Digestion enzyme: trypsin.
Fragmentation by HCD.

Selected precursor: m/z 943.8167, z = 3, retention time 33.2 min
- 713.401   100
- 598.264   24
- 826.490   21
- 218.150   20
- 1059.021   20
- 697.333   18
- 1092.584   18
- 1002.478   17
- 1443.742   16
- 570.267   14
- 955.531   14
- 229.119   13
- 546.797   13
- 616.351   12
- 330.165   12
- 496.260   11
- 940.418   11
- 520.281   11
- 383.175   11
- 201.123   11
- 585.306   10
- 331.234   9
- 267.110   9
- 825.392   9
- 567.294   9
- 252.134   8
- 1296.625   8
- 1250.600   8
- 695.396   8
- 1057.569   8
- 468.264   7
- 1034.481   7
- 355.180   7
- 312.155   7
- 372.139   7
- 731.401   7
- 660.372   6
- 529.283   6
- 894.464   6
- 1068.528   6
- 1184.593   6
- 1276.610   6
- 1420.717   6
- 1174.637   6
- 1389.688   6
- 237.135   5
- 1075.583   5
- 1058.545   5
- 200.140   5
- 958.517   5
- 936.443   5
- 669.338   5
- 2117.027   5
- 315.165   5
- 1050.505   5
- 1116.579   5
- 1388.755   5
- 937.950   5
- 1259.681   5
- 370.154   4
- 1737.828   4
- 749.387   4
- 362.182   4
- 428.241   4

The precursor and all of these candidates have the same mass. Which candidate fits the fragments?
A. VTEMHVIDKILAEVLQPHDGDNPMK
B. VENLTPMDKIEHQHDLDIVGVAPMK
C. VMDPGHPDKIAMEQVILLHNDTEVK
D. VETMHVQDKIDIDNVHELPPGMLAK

Choose D, VETMHVQDKIDIDNVHELPPGMLAK. Matched b and y ion counts: 5 for A, 1 for B, 0 for C and 24 for D.

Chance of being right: 99%
Assigned peaks:
ion	m/z
y2-H2O	200.140
a2	201.123
y2	218.150
b2	229.119
internal HV	237.135
internal PPG	252.134
internal HE	267.110
b3-H2O	312.155
b3	330.165
y3	331.234
internal TMH	370.154
internal PPGM	383.175
internal PPGML	496.260
y10++	546.797
internal PPGMLA	567.294
a5	570.267
b5	598.264
y6	616.351
a6	669.338
b6	697.333
y7	713.401
b7	825.392
y8	826.490
b16++	937.950
b8	940.418
y9	955.531
b17++	1002.478
b9-H2O	1050.505
y19-NH3++	1058.545
b18++	1059.021
b9	1068.528
y10	1092.584
y20++	1116.579
y11-NH3	1174.637
b21++	1184.593
b11	1296.625
y13	1420.717
b15	1737.828
b18	2117.027